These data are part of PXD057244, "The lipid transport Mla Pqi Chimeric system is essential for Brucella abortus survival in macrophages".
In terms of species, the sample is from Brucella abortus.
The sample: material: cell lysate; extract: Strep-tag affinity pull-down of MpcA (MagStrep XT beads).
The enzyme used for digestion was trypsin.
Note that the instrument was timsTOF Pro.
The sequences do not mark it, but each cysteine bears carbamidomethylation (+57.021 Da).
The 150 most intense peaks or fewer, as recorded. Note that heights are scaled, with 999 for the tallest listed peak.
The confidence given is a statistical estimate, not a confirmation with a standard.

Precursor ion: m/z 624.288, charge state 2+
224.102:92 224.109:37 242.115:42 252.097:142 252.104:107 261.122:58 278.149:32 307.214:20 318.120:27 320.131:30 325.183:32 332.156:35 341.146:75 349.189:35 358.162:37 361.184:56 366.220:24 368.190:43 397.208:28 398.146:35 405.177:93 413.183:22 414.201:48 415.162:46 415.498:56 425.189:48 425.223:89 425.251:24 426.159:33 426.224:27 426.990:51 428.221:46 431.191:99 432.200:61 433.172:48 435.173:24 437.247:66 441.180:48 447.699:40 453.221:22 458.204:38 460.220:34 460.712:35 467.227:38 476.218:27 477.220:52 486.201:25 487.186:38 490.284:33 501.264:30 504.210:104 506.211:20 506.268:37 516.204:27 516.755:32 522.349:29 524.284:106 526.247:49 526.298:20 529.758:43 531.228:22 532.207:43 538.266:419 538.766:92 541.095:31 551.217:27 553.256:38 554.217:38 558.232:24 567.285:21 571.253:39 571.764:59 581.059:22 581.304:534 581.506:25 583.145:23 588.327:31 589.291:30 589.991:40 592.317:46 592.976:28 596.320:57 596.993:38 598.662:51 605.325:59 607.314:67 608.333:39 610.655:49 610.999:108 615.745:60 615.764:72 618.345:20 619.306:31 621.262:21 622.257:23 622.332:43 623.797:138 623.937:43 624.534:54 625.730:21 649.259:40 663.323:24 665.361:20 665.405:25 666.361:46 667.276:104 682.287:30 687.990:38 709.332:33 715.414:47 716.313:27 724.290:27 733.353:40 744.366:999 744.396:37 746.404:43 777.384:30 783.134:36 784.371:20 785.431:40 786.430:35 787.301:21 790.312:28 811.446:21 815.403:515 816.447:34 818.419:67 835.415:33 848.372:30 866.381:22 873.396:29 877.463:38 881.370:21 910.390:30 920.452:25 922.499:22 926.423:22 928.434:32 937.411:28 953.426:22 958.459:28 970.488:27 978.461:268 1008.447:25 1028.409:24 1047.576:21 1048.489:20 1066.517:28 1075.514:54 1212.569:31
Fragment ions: a3 242.115; b3-H2O 252.097; internal-PY 261.122; a4 405.177; b4-H2O 415.162; y3 425.223; y3 isotope 426.224; b4 433.172; a5 476.218; b5-H2O 486.201; b5 504.210; y4-H2O 506.268; y4 524.284; y9-NH3 2+ 529.758; y9 2+ 538.266; y9 2+ isotope 538.766; y5 581.304; parent-NH3 2+ 615.764; b6-H2O 649.259; b6 667.276; b7 724.290; y6 744.366; y7 815.403; b9 910.390; y8 978.461; y9 1075.514
Sequence: DGPYAYGVSYR, firm
Monoisotopic mass: 1246.5619 Da; Matched intensity: 46%; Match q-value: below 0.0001; From protein: PtrB, protease (ptrB, Q57EG6); Residues: 97-107; Taxon: Brucella abortus